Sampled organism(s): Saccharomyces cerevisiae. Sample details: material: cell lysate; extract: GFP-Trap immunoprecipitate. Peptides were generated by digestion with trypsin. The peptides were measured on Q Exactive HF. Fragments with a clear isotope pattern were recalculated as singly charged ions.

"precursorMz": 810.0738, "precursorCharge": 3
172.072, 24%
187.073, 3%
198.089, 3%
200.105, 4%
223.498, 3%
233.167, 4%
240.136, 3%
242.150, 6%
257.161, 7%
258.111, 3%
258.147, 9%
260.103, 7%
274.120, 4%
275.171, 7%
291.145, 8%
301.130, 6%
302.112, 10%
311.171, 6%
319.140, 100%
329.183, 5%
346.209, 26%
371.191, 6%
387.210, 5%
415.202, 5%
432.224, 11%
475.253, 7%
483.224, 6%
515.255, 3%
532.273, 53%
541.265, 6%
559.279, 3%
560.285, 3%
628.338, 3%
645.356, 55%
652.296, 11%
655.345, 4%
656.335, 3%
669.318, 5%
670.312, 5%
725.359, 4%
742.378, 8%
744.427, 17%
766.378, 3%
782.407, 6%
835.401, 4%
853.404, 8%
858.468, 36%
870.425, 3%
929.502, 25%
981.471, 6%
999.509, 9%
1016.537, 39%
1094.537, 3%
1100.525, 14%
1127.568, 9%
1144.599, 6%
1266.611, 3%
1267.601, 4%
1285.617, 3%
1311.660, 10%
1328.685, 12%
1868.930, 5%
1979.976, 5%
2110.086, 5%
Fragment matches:
  275.171 y(2) +QK
  346.209 y(3) +A
  475.253 y(4) +E
  532.273 y(5) +G
  645.356 y(6) +L
  744.427 y(7) +V
  858.468 y(8) +N
  929.502 y(9) +A
  1016.537 y(10) +S
  1144.599 y(11) +Q
  1328.685 y(13) +PS
  1868.930 y(18)
  2110.086 y(20) +IQ
  172.072 b(2) +NG
  319.140 b(3) +F
  432.224 b(4) +I
  560.285 b(5) +Q
  742.378 b(7) +S(-h2o)L
  1100.525 b(10) +KDD
  257.161 y(2)-H2O
  258.147 y(2)-NH3
  329.183 y(3)-NH3
  628.338 y(6)-NH3
  999.509 y(10)-NH3
  1127.568 y(11)-NH3
  1311.660 y(13)-NH3
  656.335 y(13)-NH3^2
  835.401 y(16)-NH3^2
  1979.976 y(19)-NH3
  301.130 b(3)-H2O
  302.112 b(3)-NH3
  415.202 b(4)-NH3
  725.359 b(7)-NH3
  1266.611 b(12)-H2O
  1267.601 b(12)-NH3
  291.145 a(3)
  187.073 internal GE
  198.089 internal QS(-h2o)
  200.105 internal AQ
  242.150 internal IQ
  258.111 internal GEA
  311.171 internal IQS(-h2o)
  371.191 internal LGEA
Candidate sequences: {"NGFIQS(-h2o)LKDDPSQSANVLGEAQK": 0.45, "NGFIQSLKD(-h2o)DPSQSANVLGEAQK": 0.20, "NGFIQSLKDD(-h2o)PSQSANVLGEAQK": 0.20}
Localization is not certain.
From protein: Immunoglobulin G-binding protein A (spa, P38507) | Position in protein: 62-84 | Observed mass: 2427.200 Da